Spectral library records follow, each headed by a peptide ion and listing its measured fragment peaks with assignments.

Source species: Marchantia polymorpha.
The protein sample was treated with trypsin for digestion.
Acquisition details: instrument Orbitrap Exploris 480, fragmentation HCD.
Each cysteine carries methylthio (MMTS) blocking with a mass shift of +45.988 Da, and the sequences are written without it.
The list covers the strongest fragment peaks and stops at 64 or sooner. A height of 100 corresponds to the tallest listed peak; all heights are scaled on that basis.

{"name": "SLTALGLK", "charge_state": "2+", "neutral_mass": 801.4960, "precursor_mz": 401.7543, "mz": [128.107, 129.065, 129.102, 130.086, 143.117, 145.097, 147.112, 159.091, 170.060, 171.076, 171.112, 173.092, 173.128, 175.119, 185.164, 187.144, 189.086, 197.128, 199.050, 199.180, 201.123, 213.159, 215.139, 217.082, 227.175, 238.097, 241.154, 242.149, 242.185, 260.196, 268.165, 284.159, 286.176, 302.170, 315.203, 317.217, 325.186, 326.243, 327.202, 327.238, 328.185, 343.197, 354.238, 355.196, 373.280, 392.749, 428.285, 430.301, 438.269, 456.280, 486.363, 501.338, 537.239, 558.359, 584.373, 585.432, 602.385, 610.260, 612.369, 618.258, 697.458, 700.459, 715.469], "ab": [4, 2, 9, 7, 1, 4, 15, 1, 1, 3, 1, 5, 100, 4, 1, 1, 2, 1, 1, 2, 14, 2, 1, 4, 2, 1, 1, 3, 1, 9, 1, 2, 2, 1, 1, 15, 3, 2, 1, 1, 2, 10, 1, 1, 2, 2, 4, 13, 2, 3, 2, 10, 1, 1, 2, 2, 46, 1, 5, 1, 1, 2, 1], "ann": ["", "", "y1-H2O", "y1-NH3", "internal LG-CO", "internal TA-CO", "y1", "", "", "", "internal LG", "internal TA", "a2", "", "", "internal LT-CO", "", "internal LT-H2O", "", "", "b2", "", "internal LT", "", "", "", "", "internal ALG", "y2-H2O", "y2", "internal LTA-H2O", "b3-H2O", "internal LTA", "b3", "", "y3", "", "", "", "", "", "internal TALG", "", "b4-H2O", "", "parent-H2O(2+)", "", "y4", "", "", "", "y5", "", "", "y6-H2O", "", "y6", "", "", "", "y7-H2O", "", "y7"]}
Probability: 0.99

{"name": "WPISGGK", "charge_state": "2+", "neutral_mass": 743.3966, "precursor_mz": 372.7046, "mz": [122.428, 129.102, 130.065, 130.086, 132.081, 133.396, 143.118, 147.113, 159.091, 170.052, 170.060, 175.119, 183.149, 186.123, 187.086, 188.181, 193.516, 196.144, 198.127, 204.134, 211.144, 234.145, 239.118, 261.155, 279.665, 286.171, 293.653, 298.176, 299.134, 314.171, 330.177, 348.187, 352.202, 355.196, 364.192, 384.224, 412.219, 430.229, 461.271, 465.405, 471.257, 540.312, 558.324, 561.276, 596.304, 717.354, 721.344, 723.319], "ab": [1, 12, 6, 4, 24, 2, 2, 9, 65, 1, 100, 2, 13, 3, 1, 1, 1, 5, 2, 6, 4, 3, 3, 14, 10, 2, 2, 3, 2, 3, 3, 49, 5, 2, 2, 2, 2, 3, 13, 1, 2, 4, 56, 2, 3, 1, 3, 2], "ann": ["", "y1-H2O", "", "y1-NH3", "", "", "", "y1", "W immonium", "", "", "", "internal PI-CO", "y2-H2O", "", "", "", "", "", "y2", "internal PI", "", "", "y3", "y6(2+)", "", "", "internal PIS", "", "", "y4-H2O", "y4", "", "internal PISG", "parent-NH3(2+)", "", "internal PISGG", "", "y5", "", "", "y6-H2O", "y6", "", "", "", "", ""]}
Probability: 0.99

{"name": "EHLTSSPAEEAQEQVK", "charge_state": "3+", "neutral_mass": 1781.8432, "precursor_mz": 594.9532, "mz": [129.102, 130.086, 141.102, 147.113, 169.097, 183.076, 200.103, 213.087, 240.098, 241.082, 246.181, 249.098, 258.108, 259.092, 267.108, 298.140, 311.135, 312.118, 329.145, 335.193, 356.227, 357.213, 362.182, 367.677, 369.140, 374.239, 376.682, 380.193, 386.167, 427.181, 440.177, 457.201, 463.230, 467.221, 476.722, 481.239, 503.282, 532.248, 550.261, 564.780, 586.258, 587.235, 601.271, 613.330, 614.313, 619.282, 631.340, 637.292, 655.303, 702.377, 734.343, 805.381, 813.410, 814.402, 823.395, 831.419, 924.438, 942.452, 952.438, 960.461, 1031.498, 1032.514, 1081.479, 1151.550], "ab": [25, 22, 15, 51, 29, 11, 28, 8, 12, 29, 23, 28, 25, 18, 56, 19, 8, 10, 15, 11, 11, 27, 11, 21, 16, 20, 15, 58, 13, 10, 12, 8, 21, 9, 9, 23, 45, 13, 12, 21, 8, 8, 18, 12, 36, 66, 40, 100, 90, 84, 10, 9, 13, 10, 54, 59, 8, 16, 27, 57, 28, 9, 8, 11], "ann": ["y1-H2O", "y1-NH3", "internal PA-CO", "y1", "internal PA", "", "internal AQ", "", "internal QE-H2O", "internal EE-H2O", "y2", "b2-H2O", "internal QE", "internal EE", "b2", "internal PAE", "internal EAQ-H2O", "", "internal EAQ", "", "y3-H2O", "y3-NH3", "b3-H2O", "b7-H2O(2+)", "", "y3", "b7(2+)", "b3", "internal QEQ", "internal PAEE", "", "internal AQEQ", "b4-H2O", "", "b9(2+)", "b4", "y4", "", "b5-H2O", "y10(2+)", "", "", "", "y5-H2O", "y5-NH3", "", "y5", "b6-H2O", "b6", "y6", "b7-H2O", "b8-H2O", "y7-H2O", "", "b8", "y7", "a9", "y8-H2O", "b9", "y8", "y9", "", "b10", ""]}
Probability: 0.99

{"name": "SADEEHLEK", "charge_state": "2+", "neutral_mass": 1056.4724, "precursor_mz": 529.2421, "mz": [129.102, 130.086, 131.081, 141.066, 147.112, 159.076, 187.071, 217.082, 223.156, 226.154, 240.133, 244.165, 245.076, 251.149, 258.144, 267.109, 274.103, 276.154, 362.181, 368.203, 378.141, 380.191, 383.689, 389.238, 396.152, 401.214, 447.779, 450.207, 483.181, 485.726, 491.225, 496.618, 496.953, 509.234, 511.177, 526.297, 560.826, 582.215, 591.310, 596.266, 608.848, 622.846, 624.262, 631.849, 637.330, 638.274, 641.252, 651.236, 655.339, 657.835, 669.248, 671.830, 680.373, 680.877, 695.296, 753.302, 766.369, 771.312, 782.331, 784.381, 824.341, 881.398, 899.408, 970.445], "ab": [14, 13, 100, 3, 18, 39, 4, 4, 2, 4, 2, 11, 5, 6, 6, 5, 12, 6, 3, 7, 2, 5, 6, 8, 4, 3, 3, 10, 4, 9, 2, 8, 4, 5, 18, 16, 2, 2, 3, 5, 9, 12, 12, 4, 3, 3, 3, 2, 11, 2, 5, 4, 2, 2, 3, 10, 5, 2, 3, 14, 2, 4, 45, 6], "ann": ["y1-H2O", "y1-NH3", "a2", "b2-H2O", "y1", "b2", "internal AD", "internal DE-CO", "internal HL-CO", "", "", "", "internal DE", "internal HL", "y2-H2O", "internal EH", "b3", "y2", "internal EHL-H2O", "", "internal EEH-H2O", "internal EHL", "y6-H2O(2+)", "y3", "internal EEH", "", "", "y7(2+)", "", "y8(2+)", "", "", "", "internal EEHL", "internal DEEH", "y4", "", "", "", "", "", "", "", "", "y5-H2O", "", "a6", "b6-H2O", "y5", "", "b6", "", "", "", "", "", "y6-H2O", "", "b7", "y6", "", "y7-H2O", "y7", "y8"]}
Probability: 0.99